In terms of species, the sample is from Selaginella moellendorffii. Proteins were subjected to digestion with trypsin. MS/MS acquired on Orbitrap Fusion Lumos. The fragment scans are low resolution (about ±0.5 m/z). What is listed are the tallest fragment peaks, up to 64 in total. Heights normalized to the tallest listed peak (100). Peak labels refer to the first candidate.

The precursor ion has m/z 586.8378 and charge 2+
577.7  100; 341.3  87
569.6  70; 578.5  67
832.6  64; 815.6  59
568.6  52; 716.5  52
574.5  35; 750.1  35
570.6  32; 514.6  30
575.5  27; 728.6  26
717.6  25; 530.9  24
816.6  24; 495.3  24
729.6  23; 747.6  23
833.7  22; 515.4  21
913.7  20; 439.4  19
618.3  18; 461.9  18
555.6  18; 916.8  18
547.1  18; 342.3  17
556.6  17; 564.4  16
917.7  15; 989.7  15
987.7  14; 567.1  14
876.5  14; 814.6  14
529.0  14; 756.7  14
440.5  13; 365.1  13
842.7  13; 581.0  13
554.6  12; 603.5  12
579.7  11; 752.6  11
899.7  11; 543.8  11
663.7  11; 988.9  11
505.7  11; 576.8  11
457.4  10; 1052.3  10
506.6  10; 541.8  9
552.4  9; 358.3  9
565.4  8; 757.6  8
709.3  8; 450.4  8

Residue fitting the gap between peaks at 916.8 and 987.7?
Subtraction gives 70.9, which matches the residue mass of alanine (A) (71.0).

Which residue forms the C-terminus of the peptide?
Residue: lysine (K).

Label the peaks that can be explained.
y3 +PPK at 341.3 | y5 +YV at 603.5 | y6 +I at 716.5 | y7 +V at 815.6 | y8 +T at 916.8 | y9 +A at 987.7 | b4 at 358.3 | b5 +V at 457.4 | b8 +IYV at 832.6 | b5-H2O at 439.4 | b6-H2O at 552.4 | b8-H2O at 814.6 | prec-H2O(2+) at 577.7 | y6 iso1 at 717.6 | y7 iso1 at 816.6 | b8 iso1 at 833.7 | y9 iso1 at 988.9

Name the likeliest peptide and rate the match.
* ANATVIYVPPK (prob. 99%)

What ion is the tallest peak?
mz=577.7; ion=prec-H2O(2+); description=the whole peptide after loss of water